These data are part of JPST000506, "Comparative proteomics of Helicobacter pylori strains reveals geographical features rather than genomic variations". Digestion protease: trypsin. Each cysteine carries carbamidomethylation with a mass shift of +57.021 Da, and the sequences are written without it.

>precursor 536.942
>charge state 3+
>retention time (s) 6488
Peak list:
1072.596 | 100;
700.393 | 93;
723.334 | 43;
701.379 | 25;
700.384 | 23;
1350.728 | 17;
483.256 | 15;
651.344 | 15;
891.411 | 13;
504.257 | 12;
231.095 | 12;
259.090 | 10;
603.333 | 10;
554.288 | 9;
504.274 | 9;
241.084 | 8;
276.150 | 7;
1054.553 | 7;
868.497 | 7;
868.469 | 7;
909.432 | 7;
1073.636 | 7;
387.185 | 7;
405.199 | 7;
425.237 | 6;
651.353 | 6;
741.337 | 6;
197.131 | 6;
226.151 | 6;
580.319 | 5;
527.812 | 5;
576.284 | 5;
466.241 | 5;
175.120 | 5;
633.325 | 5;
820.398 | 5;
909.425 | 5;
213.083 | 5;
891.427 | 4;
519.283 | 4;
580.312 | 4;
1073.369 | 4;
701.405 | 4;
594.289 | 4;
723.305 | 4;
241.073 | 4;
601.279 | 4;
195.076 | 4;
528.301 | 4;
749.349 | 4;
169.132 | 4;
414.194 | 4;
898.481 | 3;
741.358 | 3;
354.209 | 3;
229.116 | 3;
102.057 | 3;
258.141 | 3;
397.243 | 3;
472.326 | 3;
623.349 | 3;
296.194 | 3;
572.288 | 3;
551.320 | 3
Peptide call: EEPKQEPAPVVEEK - firm, 99%
Mods: none
Measured neutral mass: 1607.804 Da
Fragment ions: 102.057: a1; 231.095: a2; 241.084: b2-H2O; 258.141: y2-H2O; 259.090: b2; 276.150: y2; 296.194: PVV internal; 354.209: PKQ internal; 387.185: y3-H2O; 405.199: y3; 425.237: PVVE internal; 483.256: EPKQ internal; 504.274: y4; 554.288: y10-H2O^2+; 594.289: b5-H2O; 603.333: y5; 651.344: PKQEPA internal; 700.384: y6; 723.334: b6-H2O; 741.337: b6; 820.398: b7-H2O; 868.469: y8; 891.427: b8-H2O; 909.432: b8; 1350.728: y12